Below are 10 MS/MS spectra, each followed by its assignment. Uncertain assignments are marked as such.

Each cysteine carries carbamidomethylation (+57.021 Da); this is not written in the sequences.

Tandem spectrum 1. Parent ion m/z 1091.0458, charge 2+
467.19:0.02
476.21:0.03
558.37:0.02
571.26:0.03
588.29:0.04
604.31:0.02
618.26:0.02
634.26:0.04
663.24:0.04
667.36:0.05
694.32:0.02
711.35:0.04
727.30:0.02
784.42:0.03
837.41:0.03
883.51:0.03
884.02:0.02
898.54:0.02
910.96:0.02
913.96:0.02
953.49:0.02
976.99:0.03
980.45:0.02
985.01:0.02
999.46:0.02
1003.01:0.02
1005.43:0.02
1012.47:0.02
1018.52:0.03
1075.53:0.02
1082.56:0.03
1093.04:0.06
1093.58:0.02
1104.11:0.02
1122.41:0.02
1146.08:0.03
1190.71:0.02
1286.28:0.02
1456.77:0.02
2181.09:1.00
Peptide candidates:
- FNVDKPFIFNTFQCYLK (fairly high)
Mods: only the fixed ones; Elemental formula: C105H149N23O26S; Bonds covered: 4 of 16; Taxon: Mus musculus
Peak assignments: 476.21 b4 | 604.31 b5 | 694.32 y5-NH3 | 711.35 y5 | 910.96 y14(2+) | 2181.09 precursor

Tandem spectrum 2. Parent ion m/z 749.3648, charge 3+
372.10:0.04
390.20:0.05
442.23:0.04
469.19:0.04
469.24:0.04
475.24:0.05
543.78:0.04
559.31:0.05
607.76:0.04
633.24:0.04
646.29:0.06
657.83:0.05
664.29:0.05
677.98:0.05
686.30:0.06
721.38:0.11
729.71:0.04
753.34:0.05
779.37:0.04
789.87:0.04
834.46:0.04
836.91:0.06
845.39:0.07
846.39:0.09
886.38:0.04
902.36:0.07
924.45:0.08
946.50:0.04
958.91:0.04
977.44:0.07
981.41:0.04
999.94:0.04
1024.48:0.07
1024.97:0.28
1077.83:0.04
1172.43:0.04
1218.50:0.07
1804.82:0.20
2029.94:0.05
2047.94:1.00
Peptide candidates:
- VVPFNNCTLDHDLYVFHR (fairly high)
Mods: only the fixed ones; Elemental formula: C102H148N28O28S; Bonds covered: 6 of 17; Taxon: Mus musculus
Peak assignments: 442.23 y3-NH3 | 543.78 y8(2+) | 657.83 y10(2+) | 721.38 y5 | 779.37 y12-H2O(2+) | 834.46 y6 | 845.39 y13(2+) | 1024.48 y16(2+) | 2029.94 y16-H2O | 2047.94 y16

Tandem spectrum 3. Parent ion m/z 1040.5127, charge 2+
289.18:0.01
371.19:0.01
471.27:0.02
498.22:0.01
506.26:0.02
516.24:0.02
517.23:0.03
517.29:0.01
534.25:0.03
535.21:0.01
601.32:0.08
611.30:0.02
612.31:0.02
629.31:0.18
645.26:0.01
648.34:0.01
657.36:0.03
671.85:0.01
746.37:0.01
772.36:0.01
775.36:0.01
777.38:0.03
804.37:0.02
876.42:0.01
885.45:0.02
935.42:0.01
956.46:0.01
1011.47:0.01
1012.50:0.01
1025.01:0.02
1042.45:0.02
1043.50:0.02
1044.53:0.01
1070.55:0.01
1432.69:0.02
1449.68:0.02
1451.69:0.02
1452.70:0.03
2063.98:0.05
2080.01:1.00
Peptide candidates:
- KEEEIPETISFEMLDAAK (fairly high)
Mods: none; Elemental formula: C91H146N20O33S; Bonds covered: 8 of 17; Taxon: Mus musculus
Peak assignments: 289.18 y3 | 498.22 b4-H2O | 516.24 b4 | 517.29 y5 | 601.32 a5 | 611.30 b5-H2O | 629.31 b5 | 648.34 y6 | 777.38 y7 | 956.46 b8 | 1011.47 y9 | 1432.69 b12 | 1451.69 y13 | 2080.01 precursor

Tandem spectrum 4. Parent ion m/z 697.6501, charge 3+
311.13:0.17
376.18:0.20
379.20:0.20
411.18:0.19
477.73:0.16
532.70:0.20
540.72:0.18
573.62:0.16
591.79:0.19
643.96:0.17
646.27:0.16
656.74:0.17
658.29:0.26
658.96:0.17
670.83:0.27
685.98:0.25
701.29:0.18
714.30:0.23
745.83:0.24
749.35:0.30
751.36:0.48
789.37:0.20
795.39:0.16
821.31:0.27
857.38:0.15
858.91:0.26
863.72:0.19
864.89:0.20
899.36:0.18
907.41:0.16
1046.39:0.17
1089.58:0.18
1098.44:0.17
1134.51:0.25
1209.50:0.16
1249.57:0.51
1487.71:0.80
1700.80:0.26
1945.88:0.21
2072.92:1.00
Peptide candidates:
- ENMQTHTEQQLDKETMK (fairly high)
Mods: none; Elemental formula: C84H139N25O33S2; Bonds covered: 5 of 16; Taxon: Mus musculus
Peak assignments: 379.20 y3 | 751.36 y6 | 858.91 y14(2+) | 907.41 b15(2+) | 1209.50 b10-H2O | 1487.71 y12

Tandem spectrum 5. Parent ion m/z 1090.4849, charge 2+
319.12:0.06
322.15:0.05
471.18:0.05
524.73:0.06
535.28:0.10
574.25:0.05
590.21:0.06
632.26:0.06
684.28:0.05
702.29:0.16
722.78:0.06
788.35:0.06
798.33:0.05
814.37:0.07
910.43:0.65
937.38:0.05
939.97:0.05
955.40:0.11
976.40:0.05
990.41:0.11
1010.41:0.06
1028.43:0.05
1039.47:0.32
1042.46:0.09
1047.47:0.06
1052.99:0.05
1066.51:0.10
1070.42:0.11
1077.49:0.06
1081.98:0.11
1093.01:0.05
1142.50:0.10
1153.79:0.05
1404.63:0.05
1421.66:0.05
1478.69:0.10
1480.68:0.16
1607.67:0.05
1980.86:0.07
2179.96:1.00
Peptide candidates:
- SLAADDEGGPDLEPDYSTATR (fairly high)
Mods: none; Elemental formula: C90H138N24O39; Bonds covered: 7 of 20; Taxon: Mus musculus
Peak assignments: 535.28 y5 | 684.28 b7-H2O | 702.29 b7 | 798.33 b9-H2O | 910.43 y8 | 990.41 y19(2+) | 1010.41 b11-H2O | 1028.43 b11 | 1039.47 y9 | 1081.98 precursor-NH3(2+) | 1404.63 y13-NH3 | 1421.66 y13 | 1478.69 y14 | 2179.96 precursor

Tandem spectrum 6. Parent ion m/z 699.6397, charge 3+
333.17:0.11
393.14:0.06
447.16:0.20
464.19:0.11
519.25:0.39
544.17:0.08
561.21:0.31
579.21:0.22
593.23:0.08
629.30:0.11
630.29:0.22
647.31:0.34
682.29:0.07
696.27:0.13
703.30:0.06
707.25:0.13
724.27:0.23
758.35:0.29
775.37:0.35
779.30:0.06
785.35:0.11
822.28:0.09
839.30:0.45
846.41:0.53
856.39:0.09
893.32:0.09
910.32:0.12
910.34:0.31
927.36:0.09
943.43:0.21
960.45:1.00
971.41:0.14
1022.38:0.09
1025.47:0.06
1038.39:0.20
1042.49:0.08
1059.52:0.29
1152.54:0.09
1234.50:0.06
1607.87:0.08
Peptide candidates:
- MEWNYDAQVNAQQWADK (high)
Mods: none; Elemental formula: C92H129N25O30S; Bonds covered: 11 of 16; Taxon: Mus musculus
Peak assignments: 333.17 y3 | 393.14 int(NYD) | 464.19 int(WNY) | 519.25 y4 | 561.21 b4 | 579.21 int(WNYD) | 593.23 int(EWNY) | 629.30 y5-H2O | 630.29 y5-NH3 | 647.31 y5 | 696.27 a5 | 724.27 b5 | 758.35 y6-NH3 | 775.37 y6 | 822.28 b6-NH3 | 839.30 b6 | 846.41 y7 | 910.34 b7 | 943.43 y8-NH3 | 960.45 y8 | 1038.39 b8 | 1042.49 y9-NH3 | 1059.52 y9

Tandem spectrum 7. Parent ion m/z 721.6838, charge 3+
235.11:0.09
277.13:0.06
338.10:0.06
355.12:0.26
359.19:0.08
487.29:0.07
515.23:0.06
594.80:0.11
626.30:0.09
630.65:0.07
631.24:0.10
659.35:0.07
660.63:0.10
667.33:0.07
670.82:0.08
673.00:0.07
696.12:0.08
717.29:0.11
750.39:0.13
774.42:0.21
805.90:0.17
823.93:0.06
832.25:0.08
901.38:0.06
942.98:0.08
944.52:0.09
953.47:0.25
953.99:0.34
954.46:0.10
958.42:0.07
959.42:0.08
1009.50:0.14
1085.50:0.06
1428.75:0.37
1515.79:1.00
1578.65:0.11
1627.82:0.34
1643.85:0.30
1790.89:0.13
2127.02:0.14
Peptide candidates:
- EQDFQSLQQDGLCKPLEK (fairly high)
Mods: only the fixed ones; Elemental formula: C92H147N25O33S; Bonds covered: 6 of 17; Taxon: Mus musculus
Peak assignments: 355.12 b3-H2O | 631.24 b5-NH3 | 717.29 b6-H2O | 774.42 y6 | 944.52 y8 | 953.47 y16(2+) | 958.42 b8-H2O | 959.42 b8-NH3 | 1428.75 y12 | 1515.79 y13 | 1643.85 y14

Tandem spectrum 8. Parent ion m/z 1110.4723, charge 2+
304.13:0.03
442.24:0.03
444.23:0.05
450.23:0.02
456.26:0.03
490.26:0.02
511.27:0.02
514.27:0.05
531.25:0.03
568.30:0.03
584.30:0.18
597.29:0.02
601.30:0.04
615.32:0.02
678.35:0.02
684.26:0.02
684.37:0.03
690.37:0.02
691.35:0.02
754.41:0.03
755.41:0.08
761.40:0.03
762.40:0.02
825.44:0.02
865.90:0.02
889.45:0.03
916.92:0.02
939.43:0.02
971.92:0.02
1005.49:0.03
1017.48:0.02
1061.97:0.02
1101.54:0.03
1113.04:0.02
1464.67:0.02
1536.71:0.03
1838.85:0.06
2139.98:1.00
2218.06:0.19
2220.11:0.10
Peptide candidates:
- LMDHGQSHPDDKDMYSTRS (low)
Peak assignments: 450.23 y4

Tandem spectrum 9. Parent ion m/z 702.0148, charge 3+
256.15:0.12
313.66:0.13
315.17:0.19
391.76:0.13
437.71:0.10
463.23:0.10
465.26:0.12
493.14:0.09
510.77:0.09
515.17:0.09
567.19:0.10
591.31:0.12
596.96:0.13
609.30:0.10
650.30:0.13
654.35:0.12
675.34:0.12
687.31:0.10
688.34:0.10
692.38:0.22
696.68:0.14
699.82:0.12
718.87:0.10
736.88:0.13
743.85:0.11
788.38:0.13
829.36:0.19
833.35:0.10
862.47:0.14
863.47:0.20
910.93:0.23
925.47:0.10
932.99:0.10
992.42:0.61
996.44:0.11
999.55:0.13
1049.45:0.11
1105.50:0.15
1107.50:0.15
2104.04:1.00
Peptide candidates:
- ERPQTGCYIHGLFLEGAR (fairly high)
Mods: only the fixed ones; Elemental formula: C92H142N28O27S; Bonds covered: 6 of 17; Taxon: Mus musculus
Peak assignments: 650.30 b11(2+) | 675.34 y6-NH3 | 692.38 y6 | 788.38 y14-H2O(2+) | 829.36 b7 | 862.47 y8 | 992.42 b8 | 999.55 y9 | 1105.50 b9 | 2104.04 precursor

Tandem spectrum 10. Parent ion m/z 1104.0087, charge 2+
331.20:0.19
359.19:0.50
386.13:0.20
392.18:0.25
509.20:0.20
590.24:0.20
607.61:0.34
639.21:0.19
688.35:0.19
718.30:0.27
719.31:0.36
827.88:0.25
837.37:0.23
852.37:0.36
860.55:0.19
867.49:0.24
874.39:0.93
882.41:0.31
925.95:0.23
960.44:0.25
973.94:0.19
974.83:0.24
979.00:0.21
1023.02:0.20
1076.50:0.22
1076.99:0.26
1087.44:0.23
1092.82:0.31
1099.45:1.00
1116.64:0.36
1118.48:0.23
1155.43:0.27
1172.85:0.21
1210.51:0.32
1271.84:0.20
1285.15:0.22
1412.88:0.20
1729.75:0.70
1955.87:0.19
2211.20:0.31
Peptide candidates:
- SGTIFDNFLITDDEEYAEK (low)
Peak assignments: 331.20 a4 | 359.19 b4 | 718.30 b7-NH3 | 882.41 b8 | 1099.45 y9

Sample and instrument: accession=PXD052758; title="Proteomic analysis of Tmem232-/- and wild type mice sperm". Organism(s): Mus musculus. The digest was prepared with trypsin. Spectra from timsTOF Pro. Processing: isotope clusters collapsed and converted to charge 1; other peaks left as measured.